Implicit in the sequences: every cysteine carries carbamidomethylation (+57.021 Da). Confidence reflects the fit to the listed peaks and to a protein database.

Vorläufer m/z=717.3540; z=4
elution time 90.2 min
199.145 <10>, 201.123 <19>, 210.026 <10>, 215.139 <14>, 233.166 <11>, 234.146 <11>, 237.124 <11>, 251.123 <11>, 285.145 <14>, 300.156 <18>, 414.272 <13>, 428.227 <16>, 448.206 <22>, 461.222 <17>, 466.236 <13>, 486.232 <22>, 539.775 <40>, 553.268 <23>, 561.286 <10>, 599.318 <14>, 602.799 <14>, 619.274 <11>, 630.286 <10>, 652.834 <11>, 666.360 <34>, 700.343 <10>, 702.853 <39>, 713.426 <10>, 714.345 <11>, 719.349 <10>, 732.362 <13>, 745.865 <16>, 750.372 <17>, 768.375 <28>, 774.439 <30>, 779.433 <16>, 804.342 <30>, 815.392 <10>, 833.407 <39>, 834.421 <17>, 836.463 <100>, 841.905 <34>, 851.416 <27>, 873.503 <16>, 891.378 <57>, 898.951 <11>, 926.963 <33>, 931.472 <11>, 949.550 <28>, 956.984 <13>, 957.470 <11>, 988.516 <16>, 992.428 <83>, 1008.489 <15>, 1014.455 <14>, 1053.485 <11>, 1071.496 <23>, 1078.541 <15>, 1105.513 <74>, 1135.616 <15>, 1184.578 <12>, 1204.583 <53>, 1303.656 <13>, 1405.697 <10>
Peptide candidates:
- EKDYTLTYGLFMTVVLTSSSSDGHSK	very high
Modified residues: none | Monoisotopic mass: 2865.3742 Da | Mass error: +4.4 ppm | Protein match: Uncharacterized protein (WBGene00104946, A0A8R1YFW3) | Taxon: Pristionchus pacificus | Neutral mass: 2865.387 Da | Residues the ladder does not order: E1-L6, S21-D22, G23-H24, S25-K26
Fragment assignments:
internal VV: 199.15
internal TV: 201.12
internal TL: 215.14
y2: 234.15
y4: 428.23
y11²⁺: 553.27
y12²⁺: 602.80
b5-H2O: 619.27
y6: 630.29
y14²⁺: 702.85
b6-H2O: 732.36
b6: 750.37
y15²⁺: 768.38
y8: 804.34
b7-H2O: 833.41
y16²⁺: 841.91
b7: 851.42
y9: 891.38
y18²⁺: 926.96
b17²⁺: 988.52
y10: 992.43
y19²⁺: 1008.49
b9-H2O: 1053.49
b9: 1071.50
y11: 1105.51
b10: 1184.58
y12: 1204.58
y13: 1303.66

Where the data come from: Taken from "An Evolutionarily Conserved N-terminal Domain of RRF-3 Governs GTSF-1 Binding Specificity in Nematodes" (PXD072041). The study covers Caenorhabditis briggsae and Pristionchus pacificus. Gravid adult lysate immunoprecipitation; short SDS-PAGE run, in-gel trypsin digestion, StageTip desalting; nano-LC C18 94 min gradient on Q Exactive Plus, top 10 data-dependent acquisition, label-free quantification with MaxQuant. Conditions of this sample: material: whole animals (gravid adults); genotype: wild type; treatment: IgG control (rabbit IgG); time: adult; extract: immunoprecipitation. Enzyme used for proteolysis: trypsin. The instrument was Q Exactive Plus, and the fragmentation method was HCD.